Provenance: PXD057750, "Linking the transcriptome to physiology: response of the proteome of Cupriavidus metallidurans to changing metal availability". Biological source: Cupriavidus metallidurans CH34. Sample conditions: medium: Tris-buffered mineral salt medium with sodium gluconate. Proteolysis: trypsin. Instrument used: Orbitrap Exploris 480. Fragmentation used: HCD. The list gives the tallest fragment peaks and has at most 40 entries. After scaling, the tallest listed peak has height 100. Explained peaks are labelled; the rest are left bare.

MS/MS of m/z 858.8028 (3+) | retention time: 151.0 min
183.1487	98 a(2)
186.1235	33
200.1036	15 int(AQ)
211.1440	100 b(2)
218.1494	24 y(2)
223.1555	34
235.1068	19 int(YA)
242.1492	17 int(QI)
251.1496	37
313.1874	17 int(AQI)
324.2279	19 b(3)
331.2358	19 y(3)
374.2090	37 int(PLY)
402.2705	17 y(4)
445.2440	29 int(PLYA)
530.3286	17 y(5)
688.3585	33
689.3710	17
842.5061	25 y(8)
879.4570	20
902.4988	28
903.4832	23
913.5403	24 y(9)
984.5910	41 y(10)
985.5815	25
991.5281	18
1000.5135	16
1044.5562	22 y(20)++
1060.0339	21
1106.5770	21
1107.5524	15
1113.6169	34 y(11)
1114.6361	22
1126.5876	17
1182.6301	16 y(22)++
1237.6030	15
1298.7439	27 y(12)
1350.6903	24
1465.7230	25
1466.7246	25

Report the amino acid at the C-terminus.
K, that is, lysine.

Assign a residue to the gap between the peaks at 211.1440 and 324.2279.
The peaks are 113.0839 apart, matching leucine or isoleucine (L/I) with residue mass 113.0841.

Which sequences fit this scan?
IPLYAQGDSAFLK(+57.02)EAAAQIQALAK (0.90)

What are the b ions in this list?
b2 and b3.

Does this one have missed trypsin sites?
No missed cleavages.